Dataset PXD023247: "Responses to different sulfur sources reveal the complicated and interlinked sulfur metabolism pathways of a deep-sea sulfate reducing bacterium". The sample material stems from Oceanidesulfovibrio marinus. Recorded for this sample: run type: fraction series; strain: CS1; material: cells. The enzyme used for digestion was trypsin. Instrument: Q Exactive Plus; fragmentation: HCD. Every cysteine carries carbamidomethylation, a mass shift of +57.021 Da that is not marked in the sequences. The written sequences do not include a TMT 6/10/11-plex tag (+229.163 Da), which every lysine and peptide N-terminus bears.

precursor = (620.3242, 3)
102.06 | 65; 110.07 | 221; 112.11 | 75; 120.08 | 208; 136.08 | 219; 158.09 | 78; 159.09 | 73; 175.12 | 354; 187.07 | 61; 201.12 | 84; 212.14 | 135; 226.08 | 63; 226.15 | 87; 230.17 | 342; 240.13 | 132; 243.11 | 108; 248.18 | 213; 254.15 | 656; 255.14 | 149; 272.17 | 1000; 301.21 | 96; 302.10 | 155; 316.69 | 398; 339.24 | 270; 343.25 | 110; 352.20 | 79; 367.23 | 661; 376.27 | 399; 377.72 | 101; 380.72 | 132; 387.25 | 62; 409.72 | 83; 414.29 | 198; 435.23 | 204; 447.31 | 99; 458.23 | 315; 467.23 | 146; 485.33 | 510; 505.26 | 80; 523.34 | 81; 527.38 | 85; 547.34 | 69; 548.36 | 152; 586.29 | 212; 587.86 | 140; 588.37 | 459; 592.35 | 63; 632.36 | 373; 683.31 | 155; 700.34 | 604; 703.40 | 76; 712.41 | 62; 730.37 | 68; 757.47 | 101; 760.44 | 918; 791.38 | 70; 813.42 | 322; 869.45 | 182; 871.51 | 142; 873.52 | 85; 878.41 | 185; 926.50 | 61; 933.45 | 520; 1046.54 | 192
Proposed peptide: ALAM[Oxidation]ADDLLNQGEPR
Estimated confidence: very high
Runners-up: n/a
Chemical formula: C75[13C]4H132N21[15N]O27S; Cleavages seen: 12 of 14; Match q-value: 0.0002; Order not fixed by the main ion series: G12-E13
Identified fragments:
102.06 | 65 (imm. E); 110.07 | 221 (none); 112.11 | 75 (none); 120.08 | 208 (none); 136.08 | 219 (none); 158.09 | 78 (y1-NH3); 159.09 | 73 (none); 175.12 | 354 (y1); 187.07 | 61 (none); 201.12 | 84 (none); 212.14 | 135 (none); 226.08 | 63 (none); 226.15 | 87 (none); 230.17 | 342 (whole tag); 240.13 | 132 (none); 243.11 | 108 (none); 248.18 | 213 (none); 254.15 | 656 (none); 255.14 | 149 (y2-NH3); 272.17 | 1000 (y2); 301.21 | 96 (b1); 302.10 | 155 (int. ADD); 316.69 | 398 (none); 339.24 | 270 (none); 343.25 | 110 (none); 352.20 | 79 (none); 367.23 | 661 (none); 376.27 | 399 (none); 377.72 | 101 (none); 380.72 | 132 (none); 387.25 | 62 (none); 409.72 | 83 (none); 414.29 | 198 (b2); 435.23 | 204 (none); 447.31 | 99 (none); 458.23 | 315 (y4); 467.23 | 146 (none); 485.33 | 510 (b3); 505.26 | 80 (none); 523.34 | 81 (none); 527.38 | 85 (none); 547.34 | 69 (none); 548.36 | 152 (none); 586.29 | 212 (y5); 587.86 | 140 (none); 588.37 | 459 (none); 592.35 | 63 (none); 632.36 | 373 (b4); 683.31 | 155 (y6-NH3); 700.34 | 604 (y6); 703.40 | 76 (b5); 712.41 | 62 (none); 730.37 | 68 (none); 757.47 | 101 (none); 760.44 | 918 (none); 791.38 | 70 (none); 813.42 | 322 (y7); 869.45 | 182 (b7-CH4SO); 871.51 | 142 (none); 873.52 | 85 (none); 878.41 | 185 (none); 926.50 | 61 (y8); 933.45 | 520 (b7); 1046.54 | 192 (b8)